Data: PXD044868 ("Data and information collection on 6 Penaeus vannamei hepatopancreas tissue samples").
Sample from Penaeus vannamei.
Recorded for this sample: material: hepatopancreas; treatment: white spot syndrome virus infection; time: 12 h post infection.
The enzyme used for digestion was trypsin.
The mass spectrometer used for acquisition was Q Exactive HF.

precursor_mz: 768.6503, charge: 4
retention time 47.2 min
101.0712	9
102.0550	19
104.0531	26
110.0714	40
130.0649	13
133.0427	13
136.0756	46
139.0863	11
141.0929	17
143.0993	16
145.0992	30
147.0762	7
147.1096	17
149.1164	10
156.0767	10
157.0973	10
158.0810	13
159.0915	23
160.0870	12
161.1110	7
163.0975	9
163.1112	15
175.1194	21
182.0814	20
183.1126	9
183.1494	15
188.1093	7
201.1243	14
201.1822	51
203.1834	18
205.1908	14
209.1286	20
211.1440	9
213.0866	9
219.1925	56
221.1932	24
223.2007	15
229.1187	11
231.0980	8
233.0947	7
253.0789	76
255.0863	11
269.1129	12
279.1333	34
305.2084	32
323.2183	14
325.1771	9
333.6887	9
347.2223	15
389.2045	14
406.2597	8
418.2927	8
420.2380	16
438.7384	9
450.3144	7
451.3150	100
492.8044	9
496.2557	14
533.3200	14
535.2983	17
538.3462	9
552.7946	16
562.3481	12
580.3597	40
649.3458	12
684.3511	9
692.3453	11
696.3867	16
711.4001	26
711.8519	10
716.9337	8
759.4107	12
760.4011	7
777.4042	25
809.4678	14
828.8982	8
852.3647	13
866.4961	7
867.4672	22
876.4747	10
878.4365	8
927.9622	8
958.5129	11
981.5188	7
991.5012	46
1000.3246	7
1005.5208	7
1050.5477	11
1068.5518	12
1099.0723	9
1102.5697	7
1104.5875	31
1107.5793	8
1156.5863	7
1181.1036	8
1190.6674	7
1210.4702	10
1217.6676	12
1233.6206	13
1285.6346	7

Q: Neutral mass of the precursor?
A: Multiplying (m/z − 1.00728) by 4 gives a neutral mass of 3070.572 Da.

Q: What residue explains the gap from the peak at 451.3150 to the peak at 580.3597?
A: Peak-to-peak difference 129.0447; matches glutamate (E), residue mass 129.0426.

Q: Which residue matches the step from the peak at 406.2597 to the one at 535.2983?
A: The two peaks differ by 129.0386; this matches glutamate (E), residue mass 129.0426.

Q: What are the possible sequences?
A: [iTRAQ8plex]-TENQVDLLVVYAHEGGTTEMEK[iTRAQ8plex]
Certainty: confident

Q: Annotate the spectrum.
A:
101.0712,Imm-Q
102.0550,Imm-E
104.0531,Imm-M
110.0714,Imm-H
136.0756,Imm-Y
406.2597,b1
451.3150,y1
535.2983,b2
562.3481,y2-H2O
580.3597,y2
649.3458,b3
711.4001,y3
711.8519,y10++
777.4042,b4
828.8982,y12++
876.4747,b5
878.4365,y13++
927.9622,y14++
958.5129,b14++
991.5012,b6
1104.5875,b7
1107.5793,b18-H2O++
1156.5863,y8
1181.1036,b19++
1217.6676,b8
1285.6346,y9

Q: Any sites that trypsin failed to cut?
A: Missed cleavages: none.